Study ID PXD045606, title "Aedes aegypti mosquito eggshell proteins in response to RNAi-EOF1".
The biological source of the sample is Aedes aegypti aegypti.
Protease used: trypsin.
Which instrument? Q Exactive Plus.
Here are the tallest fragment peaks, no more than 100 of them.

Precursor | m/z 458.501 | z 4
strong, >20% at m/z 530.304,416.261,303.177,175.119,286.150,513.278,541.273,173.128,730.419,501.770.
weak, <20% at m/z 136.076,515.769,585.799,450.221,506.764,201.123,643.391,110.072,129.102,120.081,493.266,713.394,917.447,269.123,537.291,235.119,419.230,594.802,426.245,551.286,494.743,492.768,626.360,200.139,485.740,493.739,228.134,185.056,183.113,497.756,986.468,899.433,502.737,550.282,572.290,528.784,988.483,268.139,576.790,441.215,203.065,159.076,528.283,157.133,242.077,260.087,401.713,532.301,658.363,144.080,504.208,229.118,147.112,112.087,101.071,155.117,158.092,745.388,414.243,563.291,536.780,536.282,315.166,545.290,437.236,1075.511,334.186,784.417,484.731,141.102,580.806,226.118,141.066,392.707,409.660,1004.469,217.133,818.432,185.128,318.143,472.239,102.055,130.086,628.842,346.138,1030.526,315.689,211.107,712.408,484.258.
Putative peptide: ERKPFGSDLASLNIQR (low, 50%) or ERKPFGSDLASINIQR (low, 50%)
Mass alone cannot separate the I and L versions.
Neutral mass: 1829.975 Da
Peak labels (top candidate): immonium Q at 101.07, a1 at 102.06, immonium R-NH3 at 112.09, immonium F at 120.08, int(AS-H2O) at 141.07, int(LA-CO) at 157.13, y1-NH3 at 158.09, int(AS) at 159.08, int(SL-CO) at 173.13, y1 at 175.12, int(SL-H2O) at 183.11, int(SD-H2O) at 185.06, int(LA) at 185.13, int(LN-CO) at 200.14, int(SL) at 201.12, int(SD) at 203.07, int(LN) at 228.13, int(DL) at 229.12, int(GSD-H2O) at 242.08, int(GSD) at 260.09, b2-H2O at 268.14, b2-NH3 at 269.12, b2 at 286.15, y2 at 303.18, int(SLN) at 315.17, b7-H2O^2+ at 392.71, b7^2+ at 401.71, b3 at 414.24, y3 at 416.26, b8-H2O^2+ at 450.22, int(PFGSD) at 504.21, b9-H2O^2+ at 506.76, y4-NH3 at 513.28, b9^2+ at 515.77, y4 at 530.30, b10^2+ at 551.29, b11-H2O^2+ at 585.80, b11^2+ at 594.80, y5-NH3 at 626.36, y5 at 643.39, b5 at 658.36, y6-H2O at 712.41, y6-NH3 at 713.39, y6 at 730.42, b8-H2O at 899.43, b8 at 917.45, b9 at 1030.53